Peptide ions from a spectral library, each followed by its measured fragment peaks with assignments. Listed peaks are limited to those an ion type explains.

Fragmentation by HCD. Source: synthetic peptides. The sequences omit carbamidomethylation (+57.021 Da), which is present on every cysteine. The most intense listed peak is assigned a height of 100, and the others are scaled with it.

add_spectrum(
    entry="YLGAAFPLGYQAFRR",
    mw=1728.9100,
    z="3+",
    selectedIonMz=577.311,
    mz_array=[136.076, 727.388, 249.159, 554.306, 120.081, 175.119, 1090.579, 200.103, 627.841, 784.433, 545.797, 1107.612, 880.439, 783.926, 277.155, 663.357, 183.149, 698.873, 217.134, 993.532, 334.177, 129.066, 245.129, 718.881, 211.144, 660.361, 897.466, 268.166, 171.113, 532.300, 242.149, 823.431, 449.244],
    intensity_array=[100, 72, 52, 34, 27, 23, 21, 19, 16, 15, 13, 12, 11, 10, 10, 9, 8, 7, 7, 6, 5, 5, 5, 4, 4, 4, 4, 4, 3, 3, 3, 3, 3],
    ann=["imm. Y", "y13++", "a2", "y9++", "imm. F", "y1", "y9-NH3", "int(QA)", "y10++", "y14++ M+1", "y9-NH3++", "y9", "y7-NH3", "y14++", "b2", "y11++", "int(PL-CO)", "y12++", "int(FP-CO)", "y8-NH3", "b3", "int(GA)", "int(FP)", "y13-NH3++", "int(PL)", "y5-NH3", "y7", "int(PLG)", "int(LG)", "y4-NH3", "int(LGA)", "y6-NH3", "y7++"]
)
Chance of being right: 99%

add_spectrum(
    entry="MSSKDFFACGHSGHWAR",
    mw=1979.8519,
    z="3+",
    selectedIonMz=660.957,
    mz_array=[713.346, 774.323, 626.318, 175.119, 716.816, 643.283, 907.426, 120.081, 1138.486, 881.886, 925.409, 617.275, 110.071, 1067.455, 534.235, 216.134, 838.382, 569.752, 588.261, 191.083, 432.232, 104.052, 263.101, 425.705, 655.282, 410.169, 219.079, 569.287, 765.322, 850.400, 454.216, 288.099, 235.106, 246.154, 654.951, 159.091, 198.123, 696.297, 418.188],
    intensity_array=[100, 84, 62, 59, 58, 58, 55, 52, 44, 42, 41, 39, 36, 35, 35, 33, 33, 30, 28, 26, 25, 25, 23, 23, 22, 21, 20, 20, 19, 19, 15, 14, 13, 13, 13, 12, 11, 11, 11],
    ann=["y6", "y13++", "y5", "y1", "y12++", "y11++", "y8", "imm. F", "y10", "y15++", "y16++", "y16+++", "imm. H", "y9", "y9++", "int(SK)", "y14++", "y10++", "y15+++", "a2", "y3", "imm. M", "int(DF)", "y7++", "p-NH3+++", "int(DFF)", "b2", "y4", "y13-H2O++", "y7", "y8++", "b3-H2O", "int(DF-CO)", "y2", "p-H2O+++", "imm. W", "int(SK-H2O)", "b6", "int(SSKD)"]
)
Chance of being right: 99%

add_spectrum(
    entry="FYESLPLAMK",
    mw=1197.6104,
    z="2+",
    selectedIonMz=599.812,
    mz_array=[283.144, 120.081, 136.076, 559.327, 282.181, 349.190, 888.486, 211.144, 311.139, 759.443, 278.153, 183.149, 413.221, 147.113, 265.118, 293.113, 672.412, 129.102, 312.155, 362.134, 462.274, 870.476, 380.145, 280.166, 1051.548, 298.176, 130.086, 395.266, 199.071, 427.218, 330.167, 260.143, 217.082, 440.180, 324.228, 201.123, 509.201],
    intensity_array=[100, 99, 97, 69, 44, 25, 17, 16, 15, 14, 14, 11, 10, 9, 8, 7, 6, 5, 5, 5, 5, 5, 4, 4, 4, 3, 3, 3, 2, 2, 2, 2, 2, 2, 2, 1, 1],
    ann=["a2", "imm. F", "imm. Y", "y5", "int(PLA)", "y3", "y8", "int(LP)", "b2", "y7", "y2", "int(LP-CO)", "int(PLAM)", "y1", "int(YE-CO)", "int(YE)", "y6", "y1-H2O", "int(ESL-H2O)", "int(YES-H2O)", "y4", "y8-H2O", "int(YES)", "y5++", "y9", "int(SLP)", "y1-NH3", "int(LPLA)", "int(ES-H2O)", "int(ESLP)", "int(ESL)", "y2-H2O", "int(ES)", "b3", "int(LPL)", "int(SL)", "b4-H2O"]
)
Chance of being right: 99%

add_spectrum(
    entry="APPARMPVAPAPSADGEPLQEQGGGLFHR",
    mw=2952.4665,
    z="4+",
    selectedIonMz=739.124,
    mz_array=[891.487, 141.102, 743.395, 947.958, 669.849, 1338.692, 1000.496, 169.097, 863.490, 871.455, 557.219, 1059.577, 820.453, 1031.584, 371.156, 410.728, 1128.555, 494.774, 459.247, 339.203, 175.119, 446.248, 312.178, 792.456, 556.268, 686.376, 763.380, 632.307, 652.359, 939.446, 661.337, 762.886, 1032.000, 983.476, 183.150, 624.334, 899.432, 185.091, 854.432, 211.143, 427.715, 1111.530, 468.243, 555.775, 988.547, 564.781],
    intensity_array=[100, 57, 55, 47, 46, 42, 41, 39, 35, 35, 34, 33, 29, 26, 23, 23, 22, 21, 19, 19, 19, 17, 15, 14, 14, 13, 11, 10, 10, 10, 10, 10, 10, 9, 9, 9, 9, 8, 8, 7, 7, 7, 6, 6, 6, 6],
    ann=["b9", "a2", "y7", "y18++", "y12++", "y12", "y9", "b2", "a9", "y8", "int(PSADGE)", "b11", "b8", "a11", "int(PSAD)", "b8++", "y10", "b10++", "y3", "int(PLQ)", "y1", "b9++", "y2", "a8", "y10-NH3++", "y6", "y14++ M+1", "y18+++", "int(PARMPV)", "y18-NH3++", "y12-NH3++", "y14++", "y20++", "y19++", "int(PL-CO)", "b6", "y17++", "int(PS)", "y8-NH3", "int(PL)", "y8-NH3++", "y10-NH3", "int(EPLQ)", "y10-H2O++", "b10", "y10++"]
)
Chance of being right: 99%

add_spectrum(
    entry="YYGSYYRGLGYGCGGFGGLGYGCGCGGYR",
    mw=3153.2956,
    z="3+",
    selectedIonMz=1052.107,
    mz_array=[1106.411, 886.330, 1414.616, 136.075, 299.139, 1333.540, 1276.520, 1049.393, 1343.597, 669.271, 829.312, 953.425, 1123.524, 175.118, 1386.104, 1261.031, 1219.514, 327.131, 1400.622],
    intensity_array=[100, 77, 60, 48, 45, 41, 26, 26, 25, 23, 18, 17, 16, 14, 14, 12, 12, 10, 10],
    ann=["y10", "y8", "y27++", "imm. Y", "a2", "y13", "y12", "y9", "b11", "y6", "y7", "b7", "b9", "y1", "y26++", "y24++", "y11", "b2", "b12"]
)
Chance of being right: 99%